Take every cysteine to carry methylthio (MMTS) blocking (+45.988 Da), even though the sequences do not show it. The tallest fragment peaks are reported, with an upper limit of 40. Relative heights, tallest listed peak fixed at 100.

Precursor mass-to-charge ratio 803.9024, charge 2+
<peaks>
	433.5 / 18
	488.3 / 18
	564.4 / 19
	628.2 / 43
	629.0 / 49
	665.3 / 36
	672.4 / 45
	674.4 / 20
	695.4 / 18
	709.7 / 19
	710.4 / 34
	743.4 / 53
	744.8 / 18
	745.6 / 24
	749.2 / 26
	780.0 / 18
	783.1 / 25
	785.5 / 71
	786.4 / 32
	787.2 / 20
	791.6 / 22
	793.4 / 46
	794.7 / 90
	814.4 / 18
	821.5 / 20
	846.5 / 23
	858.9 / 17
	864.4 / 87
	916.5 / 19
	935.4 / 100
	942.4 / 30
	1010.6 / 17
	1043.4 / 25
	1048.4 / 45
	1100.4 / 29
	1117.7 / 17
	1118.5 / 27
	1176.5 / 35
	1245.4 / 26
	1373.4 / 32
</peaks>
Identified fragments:
  564.4 y6
  665.3 y7
  793.4 y8
  864.4 y9
  935.4 y10
  1048.4 y11
  1176.5 y12
  672.4 b6
  743.4 b7
  814.4 b8
  942.4 b9
  1043.4 b10
  1245.4 b12
  1373.4 b14
  846.5 y9-18
  794.7 parent-18^2
Call: DMALQLAAQTMAGASK (almost certain, 99%)
Bonds covered: 9 of 15
Neutral mass: 1605.790 Da
Residues whose order the peaks leave open: D1-L4, M11-A12, G13-A14, S15-K16

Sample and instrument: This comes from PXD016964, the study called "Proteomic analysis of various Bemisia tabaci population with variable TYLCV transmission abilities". Organism: Bemisia tabaci. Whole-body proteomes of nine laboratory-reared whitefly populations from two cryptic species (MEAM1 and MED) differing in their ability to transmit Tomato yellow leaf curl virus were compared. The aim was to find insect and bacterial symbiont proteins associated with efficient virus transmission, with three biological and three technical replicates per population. Enzyme: trypsin. Instrument: LTQ Orbitrap Velos. Fragment m/z values are accurate only to about 0.5.